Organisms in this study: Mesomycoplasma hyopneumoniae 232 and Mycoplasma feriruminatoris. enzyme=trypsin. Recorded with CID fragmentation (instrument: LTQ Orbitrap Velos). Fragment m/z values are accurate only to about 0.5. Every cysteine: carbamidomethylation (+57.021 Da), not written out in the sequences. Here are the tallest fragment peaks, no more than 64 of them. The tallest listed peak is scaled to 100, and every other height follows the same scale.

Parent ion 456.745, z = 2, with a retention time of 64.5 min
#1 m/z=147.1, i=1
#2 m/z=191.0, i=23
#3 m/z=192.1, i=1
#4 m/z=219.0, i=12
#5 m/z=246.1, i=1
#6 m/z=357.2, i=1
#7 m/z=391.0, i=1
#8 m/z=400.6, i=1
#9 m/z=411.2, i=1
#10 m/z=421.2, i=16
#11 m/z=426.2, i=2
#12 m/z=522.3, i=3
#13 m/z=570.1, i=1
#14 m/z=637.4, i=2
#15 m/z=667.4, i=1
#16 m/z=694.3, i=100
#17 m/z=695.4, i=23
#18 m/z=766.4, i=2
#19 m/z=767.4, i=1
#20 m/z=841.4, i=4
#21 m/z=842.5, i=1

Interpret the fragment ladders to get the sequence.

Precursor (2+) at m/z 456.745: neutral mass 911.475 Da.

Beginning at water plus a proton (19.018), read the y ions from the C-terminus:
y1 147.1: +128.1 = K/Q
y2 246.1: +99.0 = V
y4 522.3: +276.2 = maybe E + F, or E + M(+15.99), or L/I + Y; order not shown
y5 637.4: +115.1 = D
y6 694.3: +56.9 = G
y7 841.4: +147.1 = F
From the last y ion to the intact peptide (MH+): 71.1 = A

b ladder, starting at 1.007 for a proton, read from the N-terminus:
b2 219.0: +218.0 = maybe A + F, or A + M(+15.99), or M + S; order not shown
b? 766.4: +547.4 = an unread stretch
The gap from the last b ion to the whole peptide (MH+, less water) is 128.1, which corresponds to K/Q

Result: AFGD<gap 276.2>V(K/Q), incomplete where a mass is shown.

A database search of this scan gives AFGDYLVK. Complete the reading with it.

YL accounts for the 276.2 gap (calc. 276.147).
The peptide's calculated mass is 911.475 Da.

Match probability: 99%
Assignments: 147.1 [y1], 246.1 [y2], 522.3 [y4], 637.4 [y5], 694.3 [y6], 841.4 [y7], 421.2 [y7 2+], 219.0 [b2], 766.4 [b7], 191.0 [a2], 695.4 [y6 iso1], 767.4 [b7 iso1], 842.5 [y7 iso1]